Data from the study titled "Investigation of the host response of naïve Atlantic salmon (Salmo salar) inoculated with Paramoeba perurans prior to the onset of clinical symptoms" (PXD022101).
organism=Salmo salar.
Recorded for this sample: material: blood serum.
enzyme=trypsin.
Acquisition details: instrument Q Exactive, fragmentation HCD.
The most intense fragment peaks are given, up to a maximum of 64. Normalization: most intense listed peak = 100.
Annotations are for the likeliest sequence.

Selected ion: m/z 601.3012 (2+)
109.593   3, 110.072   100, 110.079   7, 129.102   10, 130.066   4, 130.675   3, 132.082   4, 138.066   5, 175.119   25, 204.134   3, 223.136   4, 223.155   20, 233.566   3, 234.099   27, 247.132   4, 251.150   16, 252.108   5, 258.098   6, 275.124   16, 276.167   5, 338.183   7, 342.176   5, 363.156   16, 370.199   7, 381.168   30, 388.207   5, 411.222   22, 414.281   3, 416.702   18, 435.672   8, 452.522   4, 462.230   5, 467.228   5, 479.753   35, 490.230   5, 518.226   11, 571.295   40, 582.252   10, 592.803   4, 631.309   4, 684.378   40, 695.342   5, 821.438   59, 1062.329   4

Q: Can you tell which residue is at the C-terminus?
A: Arginine [R].

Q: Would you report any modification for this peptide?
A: No modifications to list.

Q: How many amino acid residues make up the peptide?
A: The peptide has 10 residues.

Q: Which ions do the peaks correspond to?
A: 110.072 is imm. H, 175.119 is y1, 223.155 is int. HL-CO, 247.132 is int. HH-CO, 251.150 is int. HL, 275.124 is int. HH, 276.167 is y2, 363.156 is b3-H2O, 381.168 is b3, 388.207 is int. HHL, 411.222 is y7^2, 479.753 is y8^2, 490.230 is a4, 518.226 is b4, 571.295 is y5, 631.309 is b5, 684.378 is y6, 821.438 is y7

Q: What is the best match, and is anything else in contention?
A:
* GWHHLGTHTR [99%]

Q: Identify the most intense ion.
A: That's imm. H at m/z 110.072, in other words the immonium ion of histidine.

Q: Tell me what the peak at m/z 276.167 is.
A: That peak, m/z 276.167, is y2: the last 2 residues (TR), charge 1+.

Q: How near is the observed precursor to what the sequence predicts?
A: Expected m/z 601.3023; deviation -1.9 ppm.

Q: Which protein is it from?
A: N-acetylmuramoyl-L-alanine amidase (LOC106564993, A0A1S3L7S4), residues 389 to 398.